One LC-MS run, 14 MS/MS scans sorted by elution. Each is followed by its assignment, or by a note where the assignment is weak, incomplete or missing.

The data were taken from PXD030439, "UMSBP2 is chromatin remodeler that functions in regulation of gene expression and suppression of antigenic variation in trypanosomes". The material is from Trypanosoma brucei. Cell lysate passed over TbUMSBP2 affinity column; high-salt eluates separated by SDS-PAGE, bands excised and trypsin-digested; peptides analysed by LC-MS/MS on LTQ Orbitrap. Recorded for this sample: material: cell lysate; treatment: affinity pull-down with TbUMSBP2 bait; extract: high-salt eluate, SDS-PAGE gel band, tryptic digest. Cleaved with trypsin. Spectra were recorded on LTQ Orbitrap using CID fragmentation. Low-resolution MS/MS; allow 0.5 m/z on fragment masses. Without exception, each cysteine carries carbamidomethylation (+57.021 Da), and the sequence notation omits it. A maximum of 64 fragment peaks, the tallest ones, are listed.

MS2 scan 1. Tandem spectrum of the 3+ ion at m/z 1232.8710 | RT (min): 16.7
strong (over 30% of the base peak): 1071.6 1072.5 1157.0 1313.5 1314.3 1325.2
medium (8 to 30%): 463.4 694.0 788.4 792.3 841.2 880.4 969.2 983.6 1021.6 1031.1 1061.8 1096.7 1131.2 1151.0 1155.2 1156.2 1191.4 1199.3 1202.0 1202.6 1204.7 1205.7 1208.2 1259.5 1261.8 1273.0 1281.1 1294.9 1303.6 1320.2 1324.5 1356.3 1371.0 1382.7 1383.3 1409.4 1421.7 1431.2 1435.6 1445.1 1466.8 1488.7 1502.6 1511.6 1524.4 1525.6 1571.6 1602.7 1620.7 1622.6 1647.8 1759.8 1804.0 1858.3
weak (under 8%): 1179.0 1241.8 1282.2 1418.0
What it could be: no confident match

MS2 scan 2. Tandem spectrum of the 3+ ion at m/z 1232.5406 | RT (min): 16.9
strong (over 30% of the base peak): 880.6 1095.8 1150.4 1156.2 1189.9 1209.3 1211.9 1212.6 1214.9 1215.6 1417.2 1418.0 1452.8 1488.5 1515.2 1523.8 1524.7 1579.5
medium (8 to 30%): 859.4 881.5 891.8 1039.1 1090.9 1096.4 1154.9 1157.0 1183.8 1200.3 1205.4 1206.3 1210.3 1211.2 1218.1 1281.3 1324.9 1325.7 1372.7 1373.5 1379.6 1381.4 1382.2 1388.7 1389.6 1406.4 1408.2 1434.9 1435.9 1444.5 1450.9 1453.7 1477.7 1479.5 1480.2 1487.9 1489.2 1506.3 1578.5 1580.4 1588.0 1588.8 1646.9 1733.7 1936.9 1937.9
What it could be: not identified

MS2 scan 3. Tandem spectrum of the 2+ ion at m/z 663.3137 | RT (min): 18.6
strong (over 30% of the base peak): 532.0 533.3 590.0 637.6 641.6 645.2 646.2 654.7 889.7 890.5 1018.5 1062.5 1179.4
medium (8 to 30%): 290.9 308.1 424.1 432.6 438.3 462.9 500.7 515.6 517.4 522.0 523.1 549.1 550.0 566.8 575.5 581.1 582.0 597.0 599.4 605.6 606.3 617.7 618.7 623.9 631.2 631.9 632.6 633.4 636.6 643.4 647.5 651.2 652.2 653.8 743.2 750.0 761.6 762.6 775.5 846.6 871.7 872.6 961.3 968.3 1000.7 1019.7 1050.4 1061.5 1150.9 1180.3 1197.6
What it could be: {"FCEQEVTREK": "very high, 99%"}
Explained peaks:
  533.3 y4
  632.6 y5
  889.7 y7
  1018.5 y8
  590.0 y9 2+
  308.1 b2
  1050.4 b8
  1179.4 b9
  654.7 precursor-H2O 2+
  1180.3 b9 isotope

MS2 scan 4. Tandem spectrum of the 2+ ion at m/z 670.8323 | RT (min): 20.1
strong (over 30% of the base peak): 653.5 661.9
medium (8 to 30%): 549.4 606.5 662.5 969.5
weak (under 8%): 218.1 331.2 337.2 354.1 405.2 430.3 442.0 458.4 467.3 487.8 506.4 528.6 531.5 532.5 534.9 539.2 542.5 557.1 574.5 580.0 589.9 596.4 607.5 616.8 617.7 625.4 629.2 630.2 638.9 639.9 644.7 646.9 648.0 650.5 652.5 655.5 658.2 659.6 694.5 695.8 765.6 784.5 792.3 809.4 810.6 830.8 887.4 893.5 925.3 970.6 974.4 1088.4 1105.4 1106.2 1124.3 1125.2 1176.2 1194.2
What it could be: {"ENKCDYTVIAK": "very high, 99%"}
Explained peaks:
  218.1 y2
  531.5 y5
  694.5 y6
  809.4 y7
  969.5 y8
  549.4 y9 2+
  606.5 y10 2+
  629.2 b5-H2O
  661.9 precursor-H2O 2+
  532.5 y5 isotope
  970.6 y8 isotope

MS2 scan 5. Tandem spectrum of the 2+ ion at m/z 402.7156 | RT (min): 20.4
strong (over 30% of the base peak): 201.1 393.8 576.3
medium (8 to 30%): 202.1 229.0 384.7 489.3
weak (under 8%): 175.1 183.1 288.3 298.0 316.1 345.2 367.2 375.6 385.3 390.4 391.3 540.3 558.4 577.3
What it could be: {"DLSSNLR": "high, 85%"}
Explained peaks:
  175.1 y1
  489.3 y4
  576.3 y5
  229.0 b2
  316.1 b3
  201.1 a2
  393.8 precursor-H2O 2+
  577.3 y5 isotope

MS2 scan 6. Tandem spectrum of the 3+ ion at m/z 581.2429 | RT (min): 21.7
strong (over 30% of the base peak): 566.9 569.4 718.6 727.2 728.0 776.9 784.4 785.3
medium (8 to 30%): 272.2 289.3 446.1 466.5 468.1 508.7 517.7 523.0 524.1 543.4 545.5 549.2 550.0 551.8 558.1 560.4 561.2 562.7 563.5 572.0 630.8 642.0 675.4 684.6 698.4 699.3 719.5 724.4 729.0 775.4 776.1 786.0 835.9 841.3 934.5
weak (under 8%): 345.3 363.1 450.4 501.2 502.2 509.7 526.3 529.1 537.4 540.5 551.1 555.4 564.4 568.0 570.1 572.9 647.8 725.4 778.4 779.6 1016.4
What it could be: none found

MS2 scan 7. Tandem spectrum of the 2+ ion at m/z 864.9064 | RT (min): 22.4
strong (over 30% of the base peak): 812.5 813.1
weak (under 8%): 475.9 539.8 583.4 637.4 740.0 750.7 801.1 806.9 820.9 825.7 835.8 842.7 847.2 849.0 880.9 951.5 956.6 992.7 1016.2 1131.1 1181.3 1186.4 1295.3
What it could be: unassigned

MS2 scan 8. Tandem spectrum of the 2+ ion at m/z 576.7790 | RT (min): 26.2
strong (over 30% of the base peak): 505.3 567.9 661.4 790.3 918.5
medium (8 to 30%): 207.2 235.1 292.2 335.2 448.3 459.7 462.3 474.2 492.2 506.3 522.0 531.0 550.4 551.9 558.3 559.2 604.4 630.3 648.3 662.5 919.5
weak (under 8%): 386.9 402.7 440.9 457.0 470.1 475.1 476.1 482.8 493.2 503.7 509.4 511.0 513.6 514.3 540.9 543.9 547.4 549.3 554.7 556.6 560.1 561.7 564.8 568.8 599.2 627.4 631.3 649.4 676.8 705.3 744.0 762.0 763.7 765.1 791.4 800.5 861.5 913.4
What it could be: {"SFGAEGVGLCR": "very high, 99%"}
Explained peaks:
  335.2 y2
  448.3 y3
  505.3 y4
  604.4 y5
  661.4 y6
  790.3 y7
  861.5 y8
  918.5 y9
  459.7 y9 2+
  235.1 b2
  292.2 b3
  492.2 b5
  549.3 b6
  648.3 b7
  705.3 b8
  474.2 b5-H2O
  630.3 b7-H2O
  800.5 b9-H2O
  207.2 a2
  567.9 precursor-H2O 2+
  475.1 b5-H2O isotope
  493.2 b5 isotope
  506.3 y4 isotope
  631.3 b7-H2O isotope
  649.4 b7 isotope
  662.5 y6 isotope
  791.4 y7 isotope
  919.5 y9 isotope

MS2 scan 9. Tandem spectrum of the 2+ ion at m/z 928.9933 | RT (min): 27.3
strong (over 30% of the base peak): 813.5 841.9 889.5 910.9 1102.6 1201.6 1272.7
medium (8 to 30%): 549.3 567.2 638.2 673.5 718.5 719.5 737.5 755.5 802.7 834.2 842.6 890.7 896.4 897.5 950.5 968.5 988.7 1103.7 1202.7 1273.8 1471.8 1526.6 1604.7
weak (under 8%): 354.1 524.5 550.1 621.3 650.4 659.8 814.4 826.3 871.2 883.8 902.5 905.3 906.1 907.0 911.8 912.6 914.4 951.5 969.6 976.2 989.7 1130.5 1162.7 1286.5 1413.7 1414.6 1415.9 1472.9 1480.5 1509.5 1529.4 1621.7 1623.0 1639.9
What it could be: unknown

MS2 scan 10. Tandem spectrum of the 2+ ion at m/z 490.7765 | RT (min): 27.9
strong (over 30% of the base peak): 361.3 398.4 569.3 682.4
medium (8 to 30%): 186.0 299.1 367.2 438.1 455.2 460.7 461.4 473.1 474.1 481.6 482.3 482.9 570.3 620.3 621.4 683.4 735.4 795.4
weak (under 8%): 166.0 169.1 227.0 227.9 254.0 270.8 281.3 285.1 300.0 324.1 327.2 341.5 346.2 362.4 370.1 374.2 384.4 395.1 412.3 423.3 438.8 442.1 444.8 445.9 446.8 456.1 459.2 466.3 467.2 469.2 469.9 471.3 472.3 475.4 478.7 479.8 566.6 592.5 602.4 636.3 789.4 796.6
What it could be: {"ANLLAHWR": "high, 95%"}
Explained peaks:
  361.3 y2
  569.3 y4
  682.4 y5
  795.4 y6
  398.4 y6 2+
  186.0 b2
  299.1 b3
  412.3 b4
  620.3 b6
  169.1 b2-NH3
  281.3 b3-H2O
  466.3 b5-NH3
  602.4 b6-H2O
  789.4 b7-NH3
  455.2 y7 2+ or a5
  481.6 precursor-H2O 2+
  362.4 y2 isotope
  570.3 y4 isotope
  621.4 b6 isotope
  683.4 y5 isotope
  796.6 y6 isotope

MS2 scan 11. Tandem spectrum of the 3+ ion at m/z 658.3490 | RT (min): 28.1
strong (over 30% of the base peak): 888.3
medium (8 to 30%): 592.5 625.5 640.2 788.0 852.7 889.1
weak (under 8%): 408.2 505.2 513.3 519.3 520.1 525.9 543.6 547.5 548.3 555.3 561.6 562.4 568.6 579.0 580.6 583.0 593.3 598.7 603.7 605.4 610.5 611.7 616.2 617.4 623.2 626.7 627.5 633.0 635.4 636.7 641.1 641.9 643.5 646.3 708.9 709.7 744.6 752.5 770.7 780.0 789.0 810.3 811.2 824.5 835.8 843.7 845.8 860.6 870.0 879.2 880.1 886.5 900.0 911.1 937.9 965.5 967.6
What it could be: {"VVAESAGEHKITWNYIR": "very high, 99%"}
Explained peaks:
  965.5 y7
  708.9 y11 2+
  744.6 y12 2+
  788.0 y13 2+
  852.7 y14 2+
  888.3 y15 2+
  592.5 y15 3+
  625.5 y16 3+

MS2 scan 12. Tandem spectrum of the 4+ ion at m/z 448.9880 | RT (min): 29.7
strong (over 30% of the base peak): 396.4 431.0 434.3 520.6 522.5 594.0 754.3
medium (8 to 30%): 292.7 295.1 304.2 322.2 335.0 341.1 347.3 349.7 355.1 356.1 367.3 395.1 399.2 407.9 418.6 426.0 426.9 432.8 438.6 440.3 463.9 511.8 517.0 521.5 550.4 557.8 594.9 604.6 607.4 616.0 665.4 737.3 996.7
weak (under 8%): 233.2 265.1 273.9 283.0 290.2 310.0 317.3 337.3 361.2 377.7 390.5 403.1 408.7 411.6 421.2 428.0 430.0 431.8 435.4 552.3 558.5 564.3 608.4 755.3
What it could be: {"VEYSQFLEVASQHKK": "very high, 99%"}
Explained peaks:
  349.7 y6 2+
  399.2 y7 2+
  463.9 y8 2+
  520.6 y9 2+
  347.3 y9 3+
  594.0 y10 2+
  396.4 y10 3+
  522.5 y13 3+
  607.4 b5
  754.3 b6
  434.3 b7 2+
  737.3 b6-NH3
  608.4 b5 isotope
  755.3 b6 isotope

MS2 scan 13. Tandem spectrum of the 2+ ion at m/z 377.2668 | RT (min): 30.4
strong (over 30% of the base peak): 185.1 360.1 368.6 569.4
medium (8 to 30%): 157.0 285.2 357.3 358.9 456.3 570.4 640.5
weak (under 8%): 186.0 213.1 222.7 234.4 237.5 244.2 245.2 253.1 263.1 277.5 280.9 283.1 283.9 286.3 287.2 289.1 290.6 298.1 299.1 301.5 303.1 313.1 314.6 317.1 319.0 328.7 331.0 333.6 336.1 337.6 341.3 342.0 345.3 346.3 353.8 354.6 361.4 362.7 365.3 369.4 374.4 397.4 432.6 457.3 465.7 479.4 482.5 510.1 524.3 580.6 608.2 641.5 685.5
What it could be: {"LALVIPK": "moderate, 70%"}
Explained peaks:
  244.2 y2
  357.3 y3
  456.3 y4
  569.4 y5
  285.2 y5 2+
  640.5 y6
  185.1 b2
  298.1 b3
  397.4 b4
  157.0 a2
  368.6 precursor-H2O 2+
  457.3 y4 isotope
  570.4 y5 isotope
  641.5 y6 isotope

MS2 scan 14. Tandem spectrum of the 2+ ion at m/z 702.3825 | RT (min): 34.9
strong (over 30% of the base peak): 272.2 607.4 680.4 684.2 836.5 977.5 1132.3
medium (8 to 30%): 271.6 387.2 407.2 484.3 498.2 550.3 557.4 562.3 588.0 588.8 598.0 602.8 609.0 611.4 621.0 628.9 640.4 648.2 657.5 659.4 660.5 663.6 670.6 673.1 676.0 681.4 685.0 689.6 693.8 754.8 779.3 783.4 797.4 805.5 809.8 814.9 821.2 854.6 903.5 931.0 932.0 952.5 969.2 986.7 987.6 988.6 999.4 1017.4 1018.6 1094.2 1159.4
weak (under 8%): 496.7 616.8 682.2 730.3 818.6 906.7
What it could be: {"AELLATVVGYDPR": "very high, 98%"}
Explained peaks:
  272.2 y2
  387.2 y3
  550.3 y4
  607.4 y5
  805.5 y7
  906.7 y8
  977.5 y9
  498.2 b5
  797.4 b8
  854.6 b9
  1017.4 b10
  1132.3 b11
  680.4 b7-H2O
  836.5 b9-H2O
  681.4 b7-H2O isotope
  1018.6 b10 isotope